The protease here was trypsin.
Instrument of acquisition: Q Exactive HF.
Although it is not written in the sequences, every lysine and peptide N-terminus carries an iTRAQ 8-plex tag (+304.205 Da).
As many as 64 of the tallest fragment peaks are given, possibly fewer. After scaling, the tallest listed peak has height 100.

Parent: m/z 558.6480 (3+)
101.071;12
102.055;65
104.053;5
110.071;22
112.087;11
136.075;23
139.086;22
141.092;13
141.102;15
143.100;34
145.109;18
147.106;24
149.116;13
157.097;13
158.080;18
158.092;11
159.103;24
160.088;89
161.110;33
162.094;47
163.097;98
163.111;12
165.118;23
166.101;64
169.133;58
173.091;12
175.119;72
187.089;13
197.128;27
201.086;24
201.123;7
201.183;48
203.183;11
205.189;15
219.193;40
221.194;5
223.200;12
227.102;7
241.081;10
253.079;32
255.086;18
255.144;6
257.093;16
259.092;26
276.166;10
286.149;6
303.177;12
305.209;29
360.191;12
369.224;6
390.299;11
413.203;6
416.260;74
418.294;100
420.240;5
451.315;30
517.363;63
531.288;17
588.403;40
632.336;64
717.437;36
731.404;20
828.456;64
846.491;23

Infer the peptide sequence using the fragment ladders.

The 3+ precursor ion, m/z 558.6480, has neutral mass 1672.922 Da.

Take water plus a proton (19.018) as the start and read the y series from the C-terminus:
y1 175.119: +156.101 = R
y 303.177: +128.058 = maybe Q, or A + G; order not shown
y 416.260: +113.083 = L/I
y 531.288: +115.028 = D
y 632.336: +101.048 = T
y 731.404: +99.068 = V
y 828.456: +97.052 = P
What remains between the final y ion and the whole peptide (MH+)? 845.47 = a gap, left open

From a start of one proton (1.007), the b ions read from the N-terminal end:
b1 418.294: +417.287 = L/I with the terminal +304.21
b2 517.363: +99.069 = V
b3 588.403: +71.040 = A
b4 717.437: +129.034 = E
b5 846.491: +129.054 = E

Together the steps give LVAEEPVTDL(128.058 Da)R, with each open stretch written as its mass. Read L as L or I.

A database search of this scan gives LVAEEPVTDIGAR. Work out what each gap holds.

128.058: GA, 128.059 by calculation
Calculated mass 1672.930 Da; observed 1672.922 Da.

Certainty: 0.99
Explained peaks: 418.294 = b1; 416.260 = y4; 175.119 = y1; 102.055 = E immonium; 828.456 = y8; 632.336 = y6; 517.363 = b2; 588.403 = b3; 717.437 = b4; 846.491 = b5; 731.404 = y7; 531.288 = y5; 303.177 = y3; 390.299 = a1; 112.087 = R-NH3 immonium; 158.092 = y1-NH3; 413.203 = int PVTD; 286.149 = y3-NH3